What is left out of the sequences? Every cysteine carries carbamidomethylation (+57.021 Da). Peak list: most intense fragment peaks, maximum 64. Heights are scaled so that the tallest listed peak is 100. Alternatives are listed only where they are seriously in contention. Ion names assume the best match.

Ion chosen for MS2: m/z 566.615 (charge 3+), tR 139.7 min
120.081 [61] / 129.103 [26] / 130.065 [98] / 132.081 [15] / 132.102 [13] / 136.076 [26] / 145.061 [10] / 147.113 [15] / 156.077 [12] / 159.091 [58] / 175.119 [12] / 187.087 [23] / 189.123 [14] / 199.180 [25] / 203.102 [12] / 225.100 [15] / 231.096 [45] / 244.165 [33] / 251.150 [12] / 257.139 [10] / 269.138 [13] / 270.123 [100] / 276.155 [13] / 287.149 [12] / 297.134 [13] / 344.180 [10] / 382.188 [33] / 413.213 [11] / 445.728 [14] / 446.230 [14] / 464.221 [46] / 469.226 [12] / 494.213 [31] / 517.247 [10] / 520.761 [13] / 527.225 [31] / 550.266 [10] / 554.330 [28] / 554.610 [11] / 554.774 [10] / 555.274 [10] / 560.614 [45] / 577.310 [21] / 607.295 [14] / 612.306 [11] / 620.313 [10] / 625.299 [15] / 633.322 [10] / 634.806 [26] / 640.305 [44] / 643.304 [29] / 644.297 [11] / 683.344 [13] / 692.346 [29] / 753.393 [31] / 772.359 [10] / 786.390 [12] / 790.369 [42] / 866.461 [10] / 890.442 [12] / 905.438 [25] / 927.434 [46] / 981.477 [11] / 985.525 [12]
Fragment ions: y1 = 132.102, y2 = 189.123, y3 = 276.155, y4 = 413.213, y6 = 643.304, y7 = 790.369, y8 = 927.434, y8++ = 464.221, y9++ = 520.761, y10++ = 577.310, y12++ = 692.346, y6-H2O = 625.299, y7-H2O = 772.359, y12-H2O++ = 683.344, b2-H2O = 297.134, b4-H2O = 527.225, b5-H2O = 640.305, b6-H2O = 753.393, b7-H2O = 890.442, b7-H2O++ = 445.728, b7-NH3++ = 446.230, b10-NH3++ = 634.806, a2 = 287.149, p-H2O+++ = 560.614, internal SG = 145.061, internal TE-CO = 203.102, internal HS = 225.100, internal TE = 231.096, internal LH = 251.150, internal TEI = 344.180, F immonium = 120.081, W immonium = 159.091
Ranking:
  QWTEILHFTEHSGL (very strong)
Elemental formula: C78H112N20O23
Calculated mass: 1696.8209 Da
Share of listed intensity explained: 53%
From protein: Pre-mRNA-processing factor 19 (PRPF19, Q9UMS4)
Neutral mass: 1696.823 Da

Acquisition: The sample is from Homo sapiens. Sample details: strain: LoVo. Peptides were fragmented with HCD.